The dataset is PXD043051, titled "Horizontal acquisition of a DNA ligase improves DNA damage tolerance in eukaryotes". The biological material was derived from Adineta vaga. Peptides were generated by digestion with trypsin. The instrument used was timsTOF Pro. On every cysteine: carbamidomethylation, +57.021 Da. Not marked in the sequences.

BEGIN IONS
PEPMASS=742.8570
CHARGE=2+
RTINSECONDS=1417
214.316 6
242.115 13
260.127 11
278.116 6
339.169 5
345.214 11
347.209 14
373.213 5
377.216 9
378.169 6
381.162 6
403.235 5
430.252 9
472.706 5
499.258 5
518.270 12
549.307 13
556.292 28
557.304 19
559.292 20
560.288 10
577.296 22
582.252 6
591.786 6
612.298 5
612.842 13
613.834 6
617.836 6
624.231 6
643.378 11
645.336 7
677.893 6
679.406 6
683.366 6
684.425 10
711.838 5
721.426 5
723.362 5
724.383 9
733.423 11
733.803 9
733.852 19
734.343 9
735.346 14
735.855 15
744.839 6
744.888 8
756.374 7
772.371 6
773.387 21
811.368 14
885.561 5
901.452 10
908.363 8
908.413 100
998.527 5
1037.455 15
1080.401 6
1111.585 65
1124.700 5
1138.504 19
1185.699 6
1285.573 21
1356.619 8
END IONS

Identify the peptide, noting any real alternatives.
KAFTEPTM[Oxidation]ADTTR (confidence 0.99)

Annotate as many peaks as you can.
b3: 347.209
y3: 377.216
internal-FTE: 378.169
b4-H2O: 430.252
a5: 549.307
b5-H2O: 559.292
b5: 577.296
precursor-H2O²⁺: 733.852
precursor-NH3²⁺: 734.343
y7: 811.368
y8: 908.413
y9: 1037.455
y10: 1138.504
y11: 1285.573
y12: 1356.619

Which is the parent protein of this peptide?
HECT-type E3 ubiquitin transferase (JYZ213_LOCUS19605, A0A814LRF8, Adineta steineri), residues 677 to 689 (shared; other genes: 10).

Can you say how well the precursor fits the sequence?
From the calculated m/z, 742.8561, an error of +1.2 ppm follows.

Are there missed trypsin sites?
1 missed: after K1.